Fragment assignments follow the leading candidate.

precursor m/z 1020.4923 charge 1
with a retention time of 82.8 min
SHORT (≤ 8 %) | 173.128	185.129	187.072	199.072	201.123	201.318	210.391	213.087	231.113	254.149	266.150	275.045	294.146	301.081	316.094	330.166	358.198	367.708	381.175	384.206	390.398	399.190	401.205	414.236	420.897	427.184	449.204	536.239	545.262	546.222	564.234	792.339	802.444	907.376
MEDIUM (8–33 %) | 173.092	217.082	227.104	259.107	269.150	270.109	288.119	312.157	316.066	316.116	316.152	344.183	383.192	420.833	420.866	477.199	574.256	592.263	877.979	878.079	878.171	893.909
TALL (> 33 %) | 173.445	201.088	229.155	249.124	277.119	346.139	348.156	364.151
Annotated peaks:
m/z 173.092: a(2)
m/z 201.088: b(2)
m/z 229.155: y(2)
m/z 312.157: internal ESL-H2O
m/z 316.152: internal SLD
m/z 330.166: internal ESL
m/z 344.183: y(3)
m/z 346.139: internal FES-H2O
m/z 348.156: b(3)
m/z 364.151: internal FES
m/z 449.204: a(4)
m/z 477.199: b(4)
m/z 536.239: a(5)
m/z 546.222: b(5)-H2O
m/z 564.234: b(5)
m/z 792.339: b(7)
Suggested sequence: AEFESLDPL (confidence 99%)
Mods: none; Formula: C46H69N9O17; Mass error: +3.8 ppm; Intensity explained: 41%; Backbone bonds with an ion: 6 of 8; Taxon: Homo sapiens; Precursor neutral mass: 1019.485 Da

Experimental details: This one is from Homo sapiens. Take into account that no protease digestion was applied to these peptides. Run on Orbitrap Fusion.